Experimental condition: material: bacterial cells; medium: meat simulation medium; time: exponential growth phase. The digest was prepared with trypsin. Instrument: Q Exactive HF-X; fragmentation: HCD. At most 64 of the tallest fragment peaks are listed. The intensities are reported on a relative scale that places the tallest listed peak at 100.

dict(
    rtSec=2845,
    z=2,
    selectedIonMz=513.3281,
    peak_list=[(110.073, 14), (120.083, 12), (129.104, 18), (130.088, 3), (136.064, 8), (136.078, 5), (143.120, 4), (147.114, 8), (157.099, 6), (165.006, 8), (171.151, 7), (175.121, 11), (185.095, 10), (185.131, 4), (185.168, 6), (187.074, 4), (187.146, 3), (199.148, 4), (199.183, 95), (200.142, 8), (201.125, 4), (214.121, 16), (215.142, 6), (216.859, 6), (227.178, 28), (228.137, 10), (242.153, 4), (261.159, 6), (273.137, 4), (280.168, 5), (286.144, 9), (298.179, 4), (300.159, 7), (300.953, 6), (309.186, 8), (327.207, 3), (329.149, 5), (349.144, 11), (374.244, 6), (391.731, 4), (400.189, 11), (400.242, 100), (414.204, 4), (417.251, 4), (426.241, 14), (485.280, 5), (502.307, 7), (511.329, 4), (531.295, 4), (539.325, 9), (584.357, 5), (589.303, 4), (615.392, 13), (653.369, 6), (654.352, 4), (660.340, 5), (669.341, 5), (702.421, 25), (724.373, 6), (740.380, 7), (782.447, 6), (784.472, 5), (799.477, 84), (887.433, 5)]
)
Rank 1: ILPSLQLNK (prob. 0.99)
Error: +13.2 ppm
Explained intensity: 67%
Backbone bonds with an ion: 7 of 8
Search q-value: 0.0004
Measured neutral mass: 1024.642 Da
Stretches of unproven order: none
Annotation:
129.104 → y_1-H2O
130.088 → y_1-NH3
147.114 → y_1
157.099 → int. PS-CO
185.095 → int. PS
199.183 → a_2
200.142 → int. LN-CO
201.125 → int. SL
227.178 → b_2
228.137 → int. LN
242.153 → int. LQ
261.159 → y_2
280.168 → int. LPS-H2O
298.179 → int. LPS
374.244 → y_3
391.731 → y_7-NH3++
400.242 → y_7++
426.241 → int. PSLQ
485.280 → y_4-NH3
502.307 → y_4
539.325 → int. PSLQL
615.392 → y_5
653.369 → int. PSLQLN
702.421 → y_6
782.447 → y_7-NH3
799.477 → y_7